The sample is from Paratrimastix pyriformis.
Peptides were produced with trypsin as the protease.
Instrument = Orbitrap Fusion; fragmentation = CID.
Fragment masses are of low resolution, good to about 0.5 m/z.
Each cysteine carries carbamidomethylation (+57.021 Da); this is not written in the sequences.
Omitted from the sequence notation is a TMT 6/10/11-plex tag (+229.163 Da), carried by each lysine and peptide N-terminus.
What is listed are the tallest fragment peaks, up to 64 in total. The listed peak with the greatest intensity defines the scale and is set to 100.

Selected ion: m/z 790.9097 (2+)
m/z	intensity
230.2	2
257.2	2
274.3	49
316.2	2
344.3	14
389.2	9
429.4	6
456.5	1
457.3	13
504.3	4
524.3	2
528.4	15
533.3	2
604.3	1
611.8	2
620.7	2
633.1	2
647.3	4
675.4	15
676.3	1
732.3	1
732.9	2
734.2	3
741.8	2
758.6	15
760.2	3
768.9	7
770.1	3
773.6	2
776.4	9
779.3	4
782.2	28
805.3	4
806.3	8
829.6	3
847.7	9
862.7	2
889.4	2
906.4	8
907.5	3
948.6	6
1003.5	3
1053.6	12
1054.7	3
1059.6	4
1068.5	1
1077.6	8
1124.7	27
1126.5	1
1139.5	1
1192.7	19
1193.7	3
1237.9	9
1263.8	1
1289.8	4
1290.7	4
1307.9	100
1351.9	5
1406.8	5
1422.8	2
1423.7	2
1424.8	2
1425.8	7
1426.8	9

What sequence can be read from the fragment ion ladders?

Precursor m/z 790.9097 at 2+ works out to 1579.805 Da neutral mass.

y series (read from the C-terminus; start 19.018, water plus a proton):
y2 274.3: +255.3 = perhaps R + V (order unknown)
y3 389.2: +114.9 = D
y4 504.3: +115.1 = D
y6 734.2: +229.9 = perhaps D + D, or E + T, or M + V (order unknown)
y7 805.3: +71.1 = A
y8 906.4: +101.1 = T
y9 1053.6: +147.2 = F
y10 1124.7: +71.1 = A
y11 1237.9: +113.2 = L/I
Final y -> MH+: 342.9 = N with the terminal +229.16

From the N-terminus, the b series, with one proton (1.007) as its origin:
b1 344.3: +343.3 = N with the terminal +229.16
b2 457.3: +113.0 = L/I
b3 528.4: +71.1 = A
b4 675.4: +147.0 = F
b5 776.4: +101.0 = T
b6 847.7: +71.3 = A
b7 948.6: +100.9 = T
b8 1077.6: +129.0 = E
b9 1192.7: +115.1 = D
b10 1307.9: +115.2 = D
b11 1406.8: +98.9 = V
Subtracting water and the last b ion from MH+: 156.0 = R

NIAFTATEDDVR matches; calculated mass 1579.804 Da. Telling L from I takes more than these masses.

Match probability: 99%
Annotated peaks: 274.3 y2 | 389.2 y3 | 504.3 y4 | 734.2 y6 | 805.3 y7 | 906.4 y8 | 1053.6 y9 | 1124.7 y10 | 1237.9 y11 | 344.3 b1 | 457.3 b2 | 528.4 b3 | 675.4 b4 | 776.4 b5 | 847.7 b6 | 948.6 b7 | 1077.6 b8 | 1192.7 b9 | 1307.9 b10 | 1406.8 b11 | 758.6 b5-H2O | 829.6 b6-H2O | 1059.6 b8-H2O | 1289.8 b10-H2O | 1290.7 b10-NH3 | 316.2 a1 | 429.4 a2 | 782.2 precursor-H2O^2 | 676.3 b4 isotope | 907.5 y8 isotope | 1054.7 y9 isotope | 1193.7 b9 isotope